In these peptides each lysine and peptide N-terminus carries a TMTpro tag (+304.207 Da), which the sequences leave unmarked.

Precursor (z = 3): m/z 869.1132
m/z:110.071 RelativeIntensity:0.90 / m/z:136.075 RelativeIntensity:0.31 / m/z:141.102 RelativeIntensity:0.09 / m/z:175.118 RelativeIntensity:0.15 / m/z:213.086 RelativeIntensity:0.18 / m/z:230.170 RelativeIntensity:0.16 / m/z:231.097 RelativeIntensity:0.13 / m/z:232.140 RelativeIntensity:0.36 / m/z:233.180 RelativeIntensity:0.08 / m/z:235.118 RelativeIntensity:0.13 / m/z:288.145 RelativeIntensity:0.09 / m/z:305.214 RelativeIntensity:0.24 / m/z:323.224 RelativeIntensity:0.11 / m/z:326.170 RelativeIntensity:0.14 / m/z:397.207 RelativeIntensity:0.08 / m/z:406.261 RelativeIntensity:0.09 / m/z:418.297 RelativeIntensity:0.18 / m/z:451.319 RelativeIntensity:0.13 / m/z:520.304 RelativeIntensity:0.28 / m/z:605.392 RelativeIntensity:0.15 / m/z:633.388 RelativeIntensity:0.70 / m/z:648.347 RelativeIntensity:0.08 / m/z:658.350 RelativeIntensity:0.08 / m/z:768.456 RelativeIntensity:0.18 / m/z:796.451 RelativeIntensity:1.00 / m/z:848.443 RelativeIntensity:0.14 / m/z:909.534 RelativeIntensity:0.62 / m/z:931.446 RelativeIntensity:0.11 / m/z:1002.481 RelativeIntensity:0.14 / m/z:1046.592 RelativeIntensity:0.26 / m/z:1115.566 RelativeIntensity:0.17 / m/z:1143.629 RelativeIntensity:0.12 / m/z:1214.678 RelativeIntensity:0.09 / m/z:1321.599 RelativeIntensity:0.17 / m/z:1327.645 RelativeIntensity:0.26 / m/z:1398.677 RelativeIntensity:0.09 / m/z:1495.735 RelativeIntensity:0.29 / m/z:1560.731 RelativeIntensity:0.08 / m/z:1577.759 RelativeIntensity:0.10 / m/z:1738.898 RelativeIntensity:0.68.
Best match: TNLYIHPAPDLATEEVSQM[Oxidation]R - high, 90%
Molecular formula: C107[13C]7H182N28[15N]2O37S
Calculated monoisotopic mass: 2604.3178 Da
Precursor mass error: -0.0 ppm
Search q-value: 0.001
Protein match: Diacylglycerol kinase eta (Dgkh, D3YXJ0)
Position in protein: 966-985
Measured neutral mass: 2604.318 Da
Marked peaks:
| m/z | ion |
|---|---|
| 110.071 | imm(H) |
| 136.075 | imm(Y) |
| 175.118 | y1 |
| 213.086 | internal-PD |
| 231.097 | internal-TE |
| 235.118 | internal-HP |
| 305.214 | cleaved tag |
| 326.170 | internal-PDL |
| 397.207 | internal-APDL |
| 406.261 | b1 |
| 520.304 | b2 |
| 605.392 | a3 |
| 633.388 | b3 |
| 768.456 | a4 |
| 796.451 | b4 |
| 909.534 | b5 |
| 931.446 | y8-64 |
| 1002.481 | y9-64 |
| 1046.592 | b6 |
| 1115.566 | y10-64 |
| 1214.678 | b8 |
| 1327.645 | y12-64 |
| 1398.677 | y13-64 |
| 1495.735 | y14-64 |

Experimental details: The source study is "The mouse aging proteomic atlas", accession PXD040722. Sample organism: Mus musculus. The sample: strain: C57BL/6J; genotype: wild type; mixed in run: ages 6, 15, 24 and 30 months. The protease used was trypsin. The instrument used was Orbitrap Fusion Lumos.